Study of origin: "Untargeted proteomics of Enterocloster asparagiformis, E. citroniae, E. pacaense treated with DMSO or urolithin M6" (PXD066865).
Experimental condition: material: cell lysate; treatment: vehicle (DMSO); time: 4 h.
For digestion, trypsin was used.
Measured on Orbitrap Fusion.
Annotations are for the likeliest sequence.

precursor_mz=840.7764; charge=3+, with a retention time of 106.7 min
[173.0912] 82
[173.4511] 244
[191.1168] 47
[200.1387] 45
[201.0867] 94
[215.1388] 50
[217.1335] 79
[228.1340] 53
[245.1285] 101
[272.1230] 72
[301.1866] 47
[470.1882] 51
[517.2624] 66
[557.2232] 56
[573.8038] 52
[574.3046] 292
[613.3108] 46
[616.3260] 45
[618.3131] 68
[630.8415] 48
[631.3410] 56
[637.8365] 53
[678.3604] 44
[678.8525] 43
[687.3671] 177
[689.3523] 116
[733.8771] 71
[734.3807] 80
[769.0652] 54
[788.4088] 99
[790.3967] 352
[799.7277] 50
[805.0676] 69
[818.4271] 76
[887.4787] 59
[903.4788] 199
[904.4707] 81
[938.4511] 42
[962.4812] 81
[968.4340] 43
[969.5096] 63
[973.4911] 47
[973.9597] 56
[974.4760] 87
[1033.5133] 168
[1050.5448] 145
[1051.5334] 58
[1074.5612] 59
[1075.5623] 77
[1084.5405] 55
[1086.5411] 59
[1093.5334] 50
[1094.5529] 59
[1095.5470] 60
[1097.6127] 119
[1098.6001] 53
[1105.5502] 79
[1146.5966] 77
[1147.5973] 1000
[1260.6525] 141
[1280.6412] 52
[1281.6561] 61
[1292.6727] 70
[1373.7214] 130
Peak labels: 301.19 (y(3) +GPK); 517.26 (y(5) +SE); 618.31 (y(6) +T); 689.35 (y(7) +A); 790.40 (y(8) +T); 903.48 (y(9) +I); 1050.54 (y(10) +F); 1147.60 (y(11) +P); 574.30 (y(11)^2); 630.84 (y(12)^2 +L); 616.33 (b(6)); 818.43 (b(8) +TT); 1033.51 (b(10) +TN); 1146.60 (b(11) +I); 573.80 (b(11)^2); 1260.65 (b(12) +N); 1373.72 (b(13) +L); 687.37 (b(13)^2); 678.36 (b(13)-H2O^2); 678.85 (b(13)-NH3^2); 173.09 (TA internal); 200.14 (NI-CO internal); 215.14 (IT internal); 217.13 (PF-CO internal); 228.13 (NI internal); 245.13 (PF internal); 631.34 (PFITAT internal)
Rank 1: KEVSTATTTNINLPFITATSEGPK
Assignment confidence: secure
Mass error: -1.8 ppm; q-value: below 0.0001; Measured neutral mass: 2519.307 Da; Residues whose order the peaks leave open: K1-A6, T9-N10, S20-E21, G22-K24